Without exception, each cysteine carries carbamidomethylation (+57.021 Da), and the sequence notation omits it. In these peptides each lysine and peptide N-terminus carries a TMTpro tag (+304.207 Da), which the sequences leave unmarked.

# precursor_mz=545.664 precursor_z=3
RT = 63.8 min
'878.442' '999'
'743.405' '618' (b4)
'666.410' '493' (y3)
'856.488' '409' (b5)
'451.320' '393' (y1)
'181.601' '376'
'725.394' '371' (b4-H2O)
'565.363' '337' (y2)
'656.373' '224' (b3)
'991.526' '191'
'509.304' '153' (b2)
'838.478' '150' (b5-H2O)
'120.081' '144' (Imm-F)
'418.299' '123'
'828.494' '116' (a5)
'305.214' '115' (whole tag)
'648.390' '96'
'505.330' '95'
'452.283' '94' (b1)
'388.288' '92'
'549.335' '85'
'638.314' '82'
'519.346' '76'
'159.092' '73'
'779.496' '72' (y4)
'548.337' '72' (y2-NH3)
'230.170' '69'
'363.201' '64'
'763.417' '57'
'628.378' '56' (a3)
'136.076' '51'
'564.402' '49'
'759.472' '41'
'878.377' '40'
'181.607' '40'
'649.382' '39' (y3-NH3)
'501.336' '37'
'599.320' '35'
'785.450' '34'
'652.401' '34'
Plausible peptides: {"FGFSLITNK": "firm"}
PTMs: only the fixed ones
Molecular formula: C65[13C]14H125N13[15N]4O19
Matched intensity: 58%
Bond coverage: 8 of 8
Protein: Purine nucleoside phosphorylase (Pnp, P23492)
Protein positions: 236-244
Organism: Mus musculus
Specificity: one end was not made by the enzyme
Stretches of unproven order: none

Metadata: Taxon: Mus musculus. Conditions of this sample: multiplex: pooled TMTpro-16plex channels of mixed experimental conditions. The sample was digested using trypsin. Acquisition details: instrument Orbitrap Eclipse, fragmentation HCD.